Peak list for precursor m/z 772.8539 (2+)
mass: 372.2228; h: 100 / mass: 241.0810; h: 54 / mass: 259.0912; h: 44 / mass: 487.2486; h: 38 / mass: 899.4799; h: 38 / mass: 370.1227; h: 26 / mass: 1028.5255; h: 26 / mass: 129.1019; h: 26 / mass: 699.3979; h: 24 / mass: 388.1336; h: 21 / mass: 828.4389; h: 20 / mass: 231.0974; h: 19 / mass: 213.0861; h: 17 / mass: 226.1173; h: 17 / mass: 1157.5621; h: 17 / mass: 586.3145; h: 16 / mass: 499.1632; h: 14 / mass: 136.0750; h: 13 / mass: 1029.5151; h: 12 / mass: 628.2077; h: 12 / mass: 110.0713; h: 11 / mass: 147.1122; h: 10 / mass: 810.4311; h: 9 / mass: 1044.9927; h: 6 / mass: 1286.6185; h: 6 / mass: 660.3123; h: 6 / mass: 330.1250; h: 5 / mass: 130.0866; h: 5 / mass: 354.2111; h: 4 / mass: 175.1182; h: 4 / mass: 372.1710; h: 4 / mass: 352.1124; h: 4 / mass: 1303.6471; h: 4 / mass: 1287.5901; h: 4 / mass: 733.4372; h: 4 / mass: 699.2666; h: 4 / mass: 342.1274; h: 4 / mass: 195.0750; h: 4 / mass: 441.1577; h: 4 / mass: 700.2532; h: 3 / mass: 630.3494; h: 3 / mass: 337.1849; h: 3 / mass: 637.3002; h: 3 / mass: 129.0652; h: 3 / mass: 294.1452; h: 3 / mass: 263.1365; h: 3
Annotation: 147.1122 y1 +K | 372.2228 y3 +PQ | 487.2486 y4 +D | 586.3145 y5 +V | 699.3979 y6 +L | 828.4389 y7 +E | 899.4799 y8 +A | 1028.5255 y9 +E | 1157.5621 y10 +E | 259.0912 b2 +EE | 388.1336 b3 +E | 129.1019 y1-H2O | 130.0866 y1-NH3 | 354.2111 y3-H2O | 810.4311 y7-H2O | 241.0810 b2-H2O | 370.1227 b3-H2O | 499.1632 b4-H2O | 628.2077 b5-H2O | 231.0974 a2 | 213.0861 internal DP | 226.1173 internal PQ
Shortlist:
- EEEEEAELVDPQK (near certain)
Precursor error: +2.8 ppm | Share of listed intensity explained: 82% | Protein: Cytochrome b-c1 complex subunit 6 (100116915, A0A7M6UVF4) | Measured neutral mass: 1543.693 Da | Order not fixed by the main ion series: P11-Q12

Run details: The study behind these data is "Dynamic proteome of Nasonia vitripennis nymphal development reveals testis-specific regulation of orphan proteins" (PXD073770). Sample: Nasonia vitripennis. Proteins were digested with trypsin. Instrument: Q Exactive HF.